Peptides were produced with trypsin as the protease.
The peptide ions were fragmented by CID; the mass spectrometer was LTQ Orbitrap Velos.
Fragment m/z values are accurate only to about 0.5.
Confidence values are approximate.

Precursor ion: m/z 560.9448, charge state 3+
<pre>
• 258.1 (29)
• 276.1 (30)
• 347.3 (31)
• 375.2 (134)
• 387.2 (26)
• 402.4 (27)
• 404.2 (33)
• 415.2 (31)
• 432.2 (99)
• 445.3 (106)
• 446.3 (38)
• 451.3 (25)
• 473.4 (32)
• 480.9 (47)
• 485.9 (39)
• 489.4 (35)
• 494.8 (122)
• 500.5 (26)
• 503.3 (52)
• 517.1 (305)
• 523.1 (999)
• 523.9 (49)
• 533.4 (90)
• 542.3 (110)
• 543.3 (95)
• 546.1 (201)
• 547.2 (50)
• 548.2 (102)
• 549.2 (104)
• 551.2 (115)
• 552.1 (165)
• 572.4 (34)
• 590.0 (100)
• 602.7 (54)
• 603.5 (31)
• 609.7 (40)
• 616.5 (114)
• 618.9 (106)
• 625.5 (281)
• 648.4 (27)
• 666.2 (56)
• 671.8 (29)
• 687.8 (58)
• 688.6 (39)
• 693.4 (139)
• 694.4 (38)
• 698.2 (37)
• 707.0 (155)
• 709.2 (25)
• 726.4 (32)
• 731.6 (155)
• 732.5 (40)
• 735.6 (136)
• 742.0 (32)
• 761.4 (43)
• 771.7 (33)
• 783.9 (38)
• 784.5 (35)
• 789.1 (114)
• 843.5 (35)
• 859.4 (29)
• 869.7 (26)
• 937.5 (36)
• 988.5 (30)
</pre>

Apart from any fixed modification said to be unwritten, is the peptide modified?
No, there is none to report.

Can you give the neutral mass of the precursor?
The expression (m/z − 1.00728) × 3 evaluates to 1679.813 Da.

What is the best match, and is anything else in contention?
GGPGYAIKDEFTPNSK, almost certain

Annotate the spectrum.
445.3  y4
693.4  y6
937.5  y8
533.4  y9^2
590.0  y10^2
625.5  y11^2
707.0  y12^2
735.6  y13^2
523.1  y14^3
542.3  y15^3
432.2  b5
503.3  b6
859.4  b9
988.5  b10
494.8  b10^2
618.9  b12^2
517.1  y14-H2O^3
616.5  b7 or y11-H2O^2
446.3  y4 iso1
694.4  y6 iso1

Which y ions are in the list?
y4, y6, y8, y9, y10, y11, y12, y13, y14 and y15.